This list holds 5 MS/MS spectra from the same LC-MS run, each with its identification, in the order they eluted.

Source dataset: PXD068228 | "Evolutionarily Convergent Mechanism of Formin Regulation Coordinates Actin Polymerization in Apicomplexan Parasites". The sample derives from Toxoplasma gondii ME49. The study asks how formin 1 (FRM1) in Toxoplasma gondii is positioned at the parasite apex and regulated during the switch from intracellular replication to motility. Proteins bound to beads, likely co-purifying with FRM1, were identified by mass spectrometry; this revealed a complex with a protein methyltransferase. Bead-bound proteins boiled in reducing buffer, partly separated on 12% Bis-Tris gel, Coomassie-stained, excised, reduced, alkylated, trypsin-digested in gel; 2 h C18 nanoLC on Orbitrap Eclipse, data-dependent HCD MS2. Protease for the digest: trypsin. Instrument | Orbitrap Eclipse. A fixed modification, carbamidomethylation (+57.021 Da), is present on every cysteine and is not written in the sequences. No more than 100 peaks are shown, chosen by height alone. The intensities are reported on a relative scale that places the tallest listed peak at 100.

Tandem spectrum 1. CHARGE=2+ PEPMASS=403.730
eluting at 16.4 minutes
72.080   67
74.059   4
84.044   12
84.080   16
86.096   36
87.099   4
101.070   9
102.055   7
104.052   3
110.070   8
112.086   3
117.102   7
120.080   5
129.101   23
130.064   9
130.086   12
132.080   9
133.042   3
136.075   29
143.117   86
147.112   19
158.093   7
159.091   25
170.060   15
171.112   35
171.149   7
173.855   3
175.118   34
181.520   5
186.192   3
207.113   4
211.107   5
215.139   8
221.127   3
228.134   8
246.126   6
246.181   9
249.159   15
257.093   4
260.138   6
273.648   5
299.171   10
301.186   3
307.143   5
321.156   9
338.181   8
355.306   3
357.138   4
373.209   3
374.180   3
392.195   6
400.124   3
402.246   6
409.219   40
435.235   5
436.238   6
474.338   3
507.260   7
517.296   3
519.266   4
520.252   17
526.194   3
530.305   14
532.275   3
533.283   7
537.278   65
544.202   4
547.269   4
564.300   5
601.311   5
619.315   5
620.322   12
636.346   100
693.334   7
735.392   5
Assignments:
175.118 → y1
338.181 → y2
409.219 → y3
537.278 → y4
636.346 → y5
171.112 → b2
158.093 → y1-NH3
321.156 → y2-NH3
392.195 → y3-NH3
519.266 → y4-H2O
520.252 → y4-NH3
619.315 → y5-NH3
143.117 → a2
228.134 → int. VQ
299.171 → int. VQA
72.080 → imm. V
84.044 → imm. Q-NH3
101.070 → imm. Q
112.086 → imm. R-NH3
136.075 → imm. Y
Rank 1: AVVQAYR, 99%
Theoretical neutral mass: 805.4446 Da | Protein match: Mitochondria-associated granulocyte macrophage CSF signaling molecule, putative (TGME49_249910, A0A125YFU2) | Precursor neutral mass: 805.445 Da

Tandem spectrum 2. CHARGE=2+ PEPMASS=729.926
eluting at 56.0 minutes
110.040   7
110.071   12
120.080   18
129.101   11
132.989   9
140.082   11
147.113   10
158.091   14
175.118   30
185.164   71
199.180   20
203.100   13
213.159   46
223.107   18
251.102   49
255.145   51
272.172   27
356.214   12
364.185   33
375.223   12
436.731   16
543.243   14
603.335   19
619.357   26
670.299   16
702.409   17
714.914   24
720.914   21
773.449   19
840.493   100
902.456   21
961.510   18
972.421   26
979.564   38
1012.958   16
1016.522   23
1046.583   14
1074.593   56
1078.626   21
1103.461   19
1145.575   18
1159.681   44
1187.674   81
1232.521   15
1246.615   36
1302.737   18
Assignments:
175.118 → y1
272.172 → y2
840.493 → y8
251.102 → b2
364.185 → b3
619.357 → b5
961.510 → b9
1074.593 → b10
1187.674 → b11
158.091 → y1-NH3
255.145 → y2-NH3
979.564 → y9-NH3
1078.626 → y10-NH3
223.107 → a2
1159.681 → a11
720.914 → prec-H2O 2+
Rank 1: SYLVRPSTGIIPR, 99%
Theoretical neutral mass: 1457.8354 Da | Protein match: MSP (Major sperm protein) domain-containing protein (TGME49_318160, A0A125YLG8) | Precursor neutral mass: 1457.837 Da
Looks chimeric with: LVTENEAVEVVEK [z=2] - y1 147.113, b2 213.159, y3 375.223, y5 603.335, y9 1016.522, y11 1246.615

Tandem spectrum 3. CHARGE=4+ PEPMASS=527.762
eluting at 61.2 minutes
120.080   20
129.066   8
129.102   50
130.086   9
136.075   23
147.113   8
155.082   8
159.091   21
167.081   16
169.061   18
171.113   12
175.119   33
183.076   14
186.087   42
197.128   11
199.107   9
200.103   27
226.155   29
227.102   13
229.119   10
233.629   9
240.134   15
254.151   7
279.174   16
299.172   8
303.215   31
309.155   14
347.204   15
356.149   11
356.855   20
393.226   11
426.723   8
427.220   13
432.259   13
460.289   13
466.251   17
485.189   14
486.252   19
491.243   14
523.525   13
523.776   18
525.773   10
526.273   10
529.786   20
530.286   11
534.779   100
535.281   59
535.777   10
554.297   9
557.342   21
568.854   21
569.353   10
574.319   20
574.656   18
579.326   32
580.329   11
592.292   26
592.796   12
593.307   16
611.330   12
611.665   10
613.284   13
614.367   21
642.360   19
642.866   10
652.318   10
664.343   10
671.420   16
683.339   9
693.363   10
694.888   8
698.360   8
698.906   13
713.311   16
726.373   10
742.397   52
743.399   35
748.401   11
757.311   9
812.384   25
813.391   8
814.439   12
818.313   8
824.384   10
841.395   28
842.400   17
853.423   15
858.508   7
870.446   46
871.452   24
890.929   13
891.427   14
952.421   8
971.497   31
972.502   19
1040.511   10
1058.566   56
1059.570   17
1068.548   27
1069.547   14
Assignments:
175.119 → y1
303.215 → y2
432.259 → y3
579.326 → y4
742.397 → y5
870.446 → y6
971.497 → y7
486.252 → y7 2+
1068.548 → y8
534.779 → y8 2+
356.855 → y8 3+
592.292 → y9 2+
890.929 → y14 2+
200.103 → b2
554.297 → b5
683.339 → b6
812.384 → b7
853.423 → y6-NH3
426.723 → y6-H2O 2+
427.220 → y6-NH3 2+
525.773 → y8-H2O 2+
183.076 → b2-NH3
356.149 → int. PEE
485.189 → int. PEEE
120.080 → imm. F
136.075 → imm. Y
526.273 → y8-H2O 2+ iso1
535.281 → y8 2+ iso1
580.329 → y4 iso1
592.796 → y9 2+ iso1
743.399 → y5 iso1
813.391 → b7 iso1
871.452 → y6 iso1
891.427 → y14 2+ iso1
972.502 → y7 iso1
1069.547 → y8 iso1
Rank 1: AQKPEEELDPTQYFEKR, 99%
Theoretical neutral mass: 2107.0222 Da | Protein match: Lysine--tRNA ligase (TGME49_205710, S8F2I2) | Precursor neutral mass: 2107.019 Da
Looks chimeric with: HHSMTYLAEAGSCAAEFAR [z=4] - y3 393.226, y5 593.307, y6 664.343, b6 757.311

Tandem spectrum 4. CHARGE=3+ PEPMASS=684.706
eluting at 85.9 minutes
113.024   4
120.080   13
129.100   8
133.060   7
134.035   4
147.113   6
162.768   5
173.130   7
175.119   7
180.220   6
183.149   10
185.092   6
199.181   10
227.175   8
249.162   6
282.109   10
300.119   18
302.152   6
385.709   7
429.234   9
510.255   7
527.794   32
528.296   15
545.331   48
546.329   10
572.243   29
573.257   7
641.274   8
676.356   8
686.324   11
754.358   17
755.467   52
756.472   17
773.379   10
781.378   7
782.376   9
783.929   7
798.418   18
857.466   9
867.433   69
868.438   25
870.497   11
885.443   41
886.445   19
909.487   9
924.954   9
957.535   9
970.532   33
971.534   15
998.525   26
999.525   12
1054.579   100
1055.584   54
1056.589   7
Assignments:
147.113 → y1
545.331 → y5
755.467 → y7
870.497 → y8
957.535 → y9
1054.579 → y10
527.794 → y10 2+
572.243 → b6
798.418 → b8
885.443 → b9
998.525 → b10
781.378 → b8-NH3
867.433 → b9-H2O
970.532 → a10
185.092 → int. PS
199.181 → int. LL-CO
227.175 → int. LL
282.109 → int. PSD-H2O
300.119 → int. PSD
429.234 → int. DLLS
510.255 → int. PSDPL
528.296 → y10 2+ iso1
546.329 → y5 iso1
756.472 → y7 iso1
868.438 → b9-H2O iso1
886.445 → b9 iso1
971.534 → a10 iso1
999.525 → b10 iso1
1055.584 → y10 iso1
1056.589 → y10 iso2
Rank 1: GRGEGDLLSLPSDPLPLSTK, 90%
Theoretical neutral mass: 2051.0899 Da | Protein match: WD domain, G-beta repeat-containing protein (TGME49_239590, A0A125YMP2) | Precursor neutral mass: 2051.096 Da

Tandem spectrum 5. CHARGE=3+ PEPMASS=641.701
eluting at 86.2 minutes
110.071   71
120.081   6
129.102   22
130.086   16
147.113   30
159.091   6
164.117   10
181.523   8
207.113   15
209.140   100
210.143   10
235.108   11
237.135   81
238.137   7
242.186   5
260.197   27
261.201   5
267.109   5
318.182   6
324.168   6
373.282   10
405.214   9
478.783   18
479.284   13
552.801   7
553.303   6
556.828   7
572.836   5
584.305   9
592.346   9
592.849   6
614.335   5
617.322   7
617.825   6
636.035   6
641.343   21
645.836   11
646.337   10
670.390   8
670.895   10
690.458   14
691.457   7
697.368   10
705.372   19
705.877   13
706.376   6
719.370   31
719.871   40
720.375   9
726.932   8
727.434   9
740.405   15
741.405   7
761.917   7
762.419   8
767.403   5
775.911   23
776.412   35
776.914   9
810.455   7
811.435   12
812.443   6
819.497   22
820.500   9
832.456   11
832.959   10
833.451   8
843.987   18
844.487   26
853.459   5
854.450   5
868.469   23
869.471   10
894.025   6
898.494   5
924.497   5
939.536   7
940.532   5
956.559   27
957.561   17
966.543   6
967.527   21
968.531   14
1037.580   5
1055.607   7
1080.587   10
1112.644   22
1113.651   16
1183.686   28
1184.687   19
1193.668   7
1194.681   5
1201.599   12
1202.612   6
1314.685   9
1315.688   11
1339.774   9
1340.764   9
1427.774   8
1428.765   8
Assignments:
147.113 → y1
260.197 → y2
373.282 → y3
690.458 → y6
819.497 → y7
956.559 → y8
478.783 → y8 2+
1112.644 → y10
556.828 → y10 2+
1183.686 → y11
592.346 → y11 2+
1339.774 → y13
670.390 → y13 2+
726.932 → y14 2+
843.987 → y16 2+
237.135 → b2
324.168 → b3
740.405 → b7
868.469 → b9
967.527 → b10
552.801 → b11 2+
617.322 → b12 2+
645.836 → b13 2+
719.370 → b14 2+
775.911 → b15 2+
832.456 → b16 2+
129.102 → y1-H2O
130.086 → y1-NH3
242.186 → y2-H2O
939.536 → y8-NH3
209.140 → a2
207.113 → int. SF-CO
235.108 → int. SF
267.109 → int. HE
318.182 → int. FLG
405.214 → int. SFLG
110.071 → imm. H
120.081 → imm. F
210.143 → a2 iso1
238.137 → b2 iso1
261.201 → y2 iso1
479.284 → y8 2+ iso1
553.303 → b11 2+ iso1
592.849 → y11 2+ iso1
617.825 → b12 2+ iso1
646.337 → b13 2+ iso1
670.895 → y13 2+ iso1
691.457 → y6 iso1
719.871 → b14 2+ iso1
720.375 → b14 2+ iso2
727.434 → y14 2+ iso1
741.405 → b7 iso1
776.412 → b15 2+ iso1
776.914 → b15 2+ iso2
820.500 → y7 iso1
832.959 → b16 2+ iso1
844.487 → y16 2+ iso1
869.471 → b9 iso1
940.532 → y8-NH3 iso1
957.561 → y8 iso1
968.531 → b10 iso1
1113.651 → y10 iso1
1184.687 → y11 iso1
Rank 1: HVSFLGVAGVHEGFILLK, 99%
Theoretical neutral mass: 1922.0778 Da | Protein match: Rhoptry kinase family protein ROP26 (Incomplete catalytic triad) (ROP26, A0A125YSW0) | Precursor neutral mass: 1922.081 Da